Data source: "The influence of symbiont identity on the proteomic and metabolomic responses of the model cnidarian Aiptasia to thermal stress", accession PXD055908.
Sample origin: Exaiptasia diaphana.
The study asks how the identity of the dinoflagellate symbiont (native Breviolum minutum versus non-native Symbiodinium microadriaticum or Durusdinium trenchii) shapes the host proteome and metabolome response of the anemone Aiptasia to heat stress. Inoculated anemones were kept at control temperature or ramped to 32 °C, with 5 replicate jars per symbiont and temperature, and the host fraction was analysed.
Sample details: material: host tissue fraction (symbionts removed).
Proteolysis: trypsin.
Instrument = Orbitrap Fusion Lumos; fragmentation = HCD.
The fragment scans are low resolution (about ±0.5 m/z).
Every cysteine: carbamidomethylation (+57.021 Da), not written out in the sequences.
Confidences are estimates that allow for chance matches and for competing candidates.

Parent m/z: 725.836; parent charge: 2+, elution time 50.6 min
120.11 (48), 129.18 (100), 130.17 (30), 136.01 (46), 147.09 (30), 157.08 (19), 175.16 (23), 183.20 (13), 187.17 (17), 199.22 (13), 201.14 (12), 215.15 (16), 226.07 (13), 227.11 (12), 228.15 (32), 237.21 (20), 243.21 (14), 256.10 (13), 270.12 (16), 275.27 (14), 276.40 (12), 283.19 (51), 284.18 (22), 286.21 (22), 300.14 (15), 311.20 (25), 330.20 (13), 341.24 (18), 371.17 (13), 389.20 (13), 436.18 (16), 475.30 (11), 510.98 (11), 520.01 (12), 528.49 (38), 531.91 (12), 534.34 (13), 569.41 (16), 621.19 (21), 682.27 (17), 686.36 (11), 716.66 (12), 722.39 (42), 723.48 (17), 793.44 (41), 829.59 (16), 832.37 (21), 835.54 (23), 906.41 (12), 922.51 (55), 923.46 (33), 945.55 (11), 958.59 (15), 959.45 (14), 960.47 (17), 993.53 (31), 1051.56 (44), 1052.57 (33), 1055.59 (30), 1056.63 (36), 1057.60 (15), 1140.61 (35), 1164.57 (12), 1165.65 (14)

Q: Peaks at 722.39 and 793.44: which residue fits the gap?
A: Gap 71.05: alanine (A), residue mass 71.04.

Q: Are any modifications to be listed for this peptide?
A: None to report.

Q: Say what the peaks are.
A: y_1 +K at 147.09, y_3 +CE at 436.18, y_5 +GQ at 621.19, y_6 +T at 722.39, y_7 +A at 793.44, y_8 +L at 906.41, y_9 +S at 993.53, y_10 +F at 1140.61, b_2 +FY at 311.20, y_1-H2O at 129.18, a_2 at 283.19, imm. Y at 136.01, y_6 M+1 at 723.48

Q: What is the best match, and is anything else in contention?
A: FYFSLATGQCEK
Confidence in the match: 0.99

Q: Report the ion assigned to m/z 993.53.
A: m/z 993.53 is due to y_9, that is, the last 9 residues (SLATGQCEK), charge 1+.

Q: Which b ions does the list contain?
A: b2.